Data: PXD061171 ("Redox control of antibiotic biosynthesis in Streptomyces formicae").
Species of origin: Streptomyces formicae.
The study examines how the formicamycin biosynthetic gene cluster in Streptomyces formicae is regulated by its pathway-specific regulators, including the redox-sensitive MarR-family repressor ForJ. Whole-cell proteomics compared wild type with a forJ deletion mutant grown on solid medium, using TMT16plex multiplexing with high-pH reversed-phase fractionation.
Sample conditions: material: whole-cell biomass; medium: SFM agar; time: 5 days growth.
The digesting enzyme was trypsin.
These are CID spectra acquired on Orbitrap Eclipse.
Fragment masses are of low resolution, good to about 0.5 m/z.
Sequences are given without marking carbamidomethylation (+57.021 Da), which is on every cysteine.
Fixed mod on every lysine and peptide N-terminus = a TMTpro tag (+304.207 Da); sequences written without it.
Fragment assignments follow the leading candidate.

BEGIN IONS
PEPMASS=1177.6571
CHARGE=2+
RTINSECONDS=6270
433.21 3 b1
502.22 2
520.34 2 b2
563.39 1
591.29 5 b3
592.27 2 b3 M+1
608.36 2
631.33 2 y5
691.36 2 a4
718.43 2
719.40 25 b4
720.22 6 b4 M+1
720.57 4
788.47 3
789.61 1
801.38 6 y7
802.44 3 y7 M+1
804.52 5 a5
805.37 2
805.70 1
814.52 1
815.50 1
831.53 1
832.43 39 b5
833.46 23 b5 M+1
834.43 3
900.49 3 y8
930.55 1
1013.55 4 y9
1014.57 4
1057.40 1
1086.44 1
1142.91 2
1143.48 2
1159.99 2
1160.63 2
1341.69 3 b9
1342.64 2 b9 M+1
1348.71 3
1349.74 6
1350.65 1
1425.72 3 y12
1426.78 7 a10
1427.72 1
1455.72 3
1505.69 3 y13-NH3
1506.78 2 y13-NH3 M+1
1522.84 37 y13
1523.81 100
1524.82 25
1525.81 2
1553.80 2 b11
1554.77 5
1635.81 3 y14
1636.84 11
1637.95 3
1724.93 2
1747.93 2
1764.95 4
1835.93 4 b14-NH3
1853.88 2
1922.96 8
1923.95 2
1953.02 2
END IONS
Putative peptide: QSAQLPPWEIVGLEVIDR - 0.99
Modified residues: only the fixed ones
Formula: C101[13C]7H173N25[15N]2O31
Error: +1.3 ppm
Explained intensity: 47%
From protein: Uncharacterized protein (KY5_2708c, A0A291Q881)
Protein positions: 121-138
Species: Streptomyces formicae
Residues whose order the peaks leave open: P7-E9, G12-L13, E14-R18